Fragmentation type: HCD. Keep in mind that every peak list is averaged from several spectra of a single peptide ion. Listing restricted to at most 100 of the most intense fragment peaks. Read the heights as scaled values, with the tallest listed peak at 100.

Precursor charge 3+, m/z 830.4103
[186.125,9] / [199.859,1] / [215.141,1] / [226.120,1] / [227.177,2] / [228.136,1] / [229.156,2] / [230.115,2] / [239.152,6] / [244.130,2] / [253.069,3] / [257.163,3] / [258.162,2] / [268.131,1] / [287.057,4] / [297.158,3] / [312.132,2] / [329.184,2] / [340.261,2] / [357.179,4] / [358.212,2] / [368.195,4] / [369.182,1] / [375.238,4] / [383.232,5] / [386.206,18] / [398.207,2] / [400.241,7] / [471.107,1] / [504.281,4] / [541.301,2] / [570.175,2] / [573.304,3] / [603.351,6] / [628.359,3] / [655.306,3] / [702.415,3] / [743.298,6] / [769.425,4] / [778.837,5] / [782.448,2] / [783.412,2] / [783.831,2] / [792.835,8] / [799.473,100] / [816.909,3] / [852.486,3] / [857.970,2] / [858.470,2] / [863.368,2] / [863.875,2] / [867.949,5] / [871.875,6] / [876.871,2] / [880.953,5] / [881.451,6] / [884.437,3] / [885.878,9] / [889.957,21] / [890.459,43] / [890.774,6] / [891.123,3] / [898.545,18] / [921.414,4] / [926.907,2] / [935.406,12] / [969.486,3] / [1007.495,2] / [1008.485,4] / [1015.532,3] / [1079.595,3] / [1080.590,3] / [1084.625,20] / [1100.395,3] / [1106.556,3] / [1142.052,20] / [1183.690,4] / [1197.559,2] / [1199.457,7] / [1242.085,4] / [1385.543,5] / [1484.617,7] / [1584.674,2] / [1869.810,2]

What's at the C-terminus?
Arginine, i.e. R.

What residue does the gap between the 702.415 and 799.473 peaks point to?
Taking the difference yields 97.058, in agreement with proline (P), residue mass 97.053.

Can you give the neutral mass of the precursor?
The value is 2488.209 Da, the product of (m/z − 1.00728) and 3.

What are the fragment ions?
375.238 = y3, 504.281 = y4, 603.351 = y5, 702.415 = y6, 799.473 = y7, 400.241 = y7^2, 898.545 = y8, 1084.625 = y9, 1183.690 = y10, 186.125 = b2, 257.163 = b3, 386.206 = b4, 655.306 = b7, 783.412 = b8, 358.212 = y3-17, 244.130 = y4-17^2, 782.448 = y7-17, 239.152 = b3-18, 368.195 = b4-18, 369.182 = b4-17, 329.184 = internal-KAE, 398.207 = internal-PGDK

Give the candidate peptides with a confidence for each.
GKAEPGDKTM[Oxidation]C[Carbamidomethyl]DVWVPVVESLR
Posterior probability: 99%

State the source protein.
PEP-dependent dihydroxyacetone kinase, ADP-binding subunit DhaL (dhaL, P76014), residues 121 to 142.

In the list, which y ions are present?
y3, y4, y5, y6, y7, y8, y9 and y10.